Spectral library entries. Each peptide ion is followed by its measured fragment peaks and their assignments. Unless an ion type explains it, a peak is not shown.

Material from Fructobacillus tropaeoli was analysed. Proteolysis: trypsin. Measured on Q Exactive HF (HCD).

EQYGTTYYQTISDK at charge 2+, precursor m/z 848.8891
84.045 291 imm. E-H2O
84.081 61 imm. K-NH3
86.097 81 imm. L/I
102.055 298 a(1)
129.102 81 y(1)-H2O
130.086 47 y(1)-NH3
136.076 999 imm. Y
147.113 166 y(1)
159.077 63 internal GT
221.092 68 internal YG
230.114 51 a(2)
240.097 584 b(2)-H2O
241.079 162 b(2)-NH3
258.108 616 b(2)
262.140 120 y(2)
292.130 55 internal QY
304.130 98 internal YGT-H2O
322.141 52 internal YGT
349.171 388 y(3)
393.175 40 a(3)
403.163 193 b(3)-H2O
421.173 51 b(3)
460.181 128 b(4)-H2O
462.255 152 y(4)
563.304 171 y(5)
691.356 56 y(6)
854.429 47 y(7)
Estimated confidence: 99%